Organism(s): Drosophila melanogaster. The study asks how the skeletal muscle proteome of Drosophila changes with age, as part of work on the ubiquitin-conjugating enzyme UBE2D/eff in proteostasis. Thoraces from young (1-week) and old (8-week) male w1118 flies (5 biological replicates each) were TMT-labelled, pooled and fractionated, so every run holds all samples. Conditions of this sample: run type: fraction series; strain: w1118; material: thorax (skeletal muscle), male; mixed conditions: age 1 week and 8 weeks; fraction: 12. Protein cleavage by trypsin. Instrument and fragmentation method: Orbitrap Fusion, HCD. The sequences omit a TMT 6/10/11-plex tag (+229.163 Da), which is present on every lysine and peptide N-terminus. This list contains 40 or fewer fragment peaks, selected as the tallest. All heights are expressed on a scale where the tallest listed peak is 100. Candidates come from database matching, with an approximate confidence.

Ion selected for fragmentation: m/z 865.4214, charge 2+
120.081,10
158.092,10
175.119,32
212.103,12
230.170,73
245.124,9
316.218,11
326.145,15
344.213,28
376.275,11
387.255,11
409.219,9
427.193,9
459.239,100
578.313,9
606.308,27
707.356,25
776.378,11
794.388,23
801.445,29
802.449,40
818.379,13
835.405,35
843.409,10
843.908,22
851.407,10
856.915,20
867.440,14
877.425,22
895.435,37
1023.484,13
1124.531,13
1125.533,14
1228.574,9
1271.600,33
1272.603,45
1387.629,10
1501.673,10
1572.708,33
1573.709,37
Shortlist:
* NDFTSTPNNTFSR 0.99
Modified residues: only the fixed ones
Molecular formula: C71[13C]4H113N20[15N]O26
Monoisotopic mass: 1728.8270 Da
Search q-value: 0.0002
Observed mass: 1728.828 Da
Annotated peaks:
175.119  y1
409.219  y3
835.405  y7
1023.484  y9
1124.531  y10
1271.600  y11
344.213  b1
459.239  b2
606.308  b3
707.356  b4
794.388  b5
895.435  b6
158.092  y1-NH3
245.124  y2-NH3
818.379  y7-NH3
776.378  b5-H2O
877.425  b6-H2O
316.218  a1
578.313  a3
867.440  a6
856.915  parent-NH3^2+
212.103  int PN
326.145  int PNN
427.193  int TPNN
120.081  imm F
230.170  whole tag
1125.533  y10 iso1
1272.603  y11 iso1